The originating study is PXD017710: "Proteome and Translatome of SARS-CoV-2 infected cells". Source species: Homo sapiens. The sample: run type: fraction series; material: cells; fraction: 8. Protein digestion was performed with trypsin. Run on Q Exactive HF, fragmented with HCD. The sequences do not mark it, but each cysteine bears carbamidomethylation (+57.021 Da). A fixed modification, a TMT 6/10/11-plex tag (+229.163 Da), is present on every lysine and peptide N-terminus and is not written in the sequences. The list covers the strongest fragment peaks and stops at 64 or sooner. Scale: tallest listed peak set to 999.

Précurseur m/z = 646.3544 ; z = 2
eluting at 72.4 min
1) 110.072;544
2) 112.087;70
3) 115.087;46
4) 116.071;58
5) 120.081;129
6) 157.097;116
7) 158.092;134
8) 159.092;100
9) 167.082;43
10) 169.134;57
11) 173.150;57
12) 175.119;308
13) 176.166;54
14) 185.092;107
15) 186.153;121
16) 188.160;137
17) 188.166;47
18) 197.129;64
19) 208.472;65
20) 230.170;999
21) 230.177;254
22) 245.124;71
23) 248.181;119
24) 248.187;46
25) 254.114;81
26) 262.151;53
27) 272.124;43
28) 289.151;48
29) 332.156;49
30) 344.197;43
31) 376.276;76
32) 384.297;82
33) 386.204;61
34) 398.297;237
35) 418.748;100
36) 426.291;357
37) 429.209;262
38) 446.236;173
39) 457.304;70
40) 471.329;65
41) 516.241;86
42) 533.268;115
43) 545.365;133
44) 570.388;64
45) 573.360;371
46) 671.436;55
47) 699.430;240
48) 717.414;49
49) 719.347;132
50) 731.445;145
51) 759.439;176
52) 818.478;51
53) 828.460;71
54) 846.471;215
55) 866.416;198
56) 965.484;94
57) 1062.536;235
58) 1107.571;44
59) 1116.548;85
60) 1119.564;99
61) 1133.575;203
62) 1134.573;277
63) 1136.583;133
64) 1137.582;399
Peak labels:
y1: 175.119
y2: 262.151
y4: 446.236
y5: 533.268
y6: 719.347
y7: 866.416
y8: 965.484
b2: 426.291
b3: 573.360
b4: 759.439
b5: 846.471
y1-NH3: 158.092
y2-NH3: 245.124
y3-NH3: 332.156
y4-NH3: 429.209
y5-NH3: 516.241
b5-H2O: 828.460
a2: 398.297
a3: 545.365
a4: 731.445
a5: 818.478
int. SPS-H2O: 254.114
int. SPS: 272.124
imm R-NH3: 112.087
imm F: 120.081
imm W: 159.092
whole tag: 230.170
Candidate: PVFWSPSSR
Probability correct: 0.99
Formula: C58[13C]4H91N14[15N]O15 | Monoisotopic mass: 1290.6924 Da | Precursor error: +1.5 ppm | Bond coverage: 7 of 8 | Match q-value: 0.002 | Protein: Isoleucine--tRNA ligase, mitochondrial (IARS2, Q9NSE4) | Location: 242-250 | Neutral mass: 1290.694 Da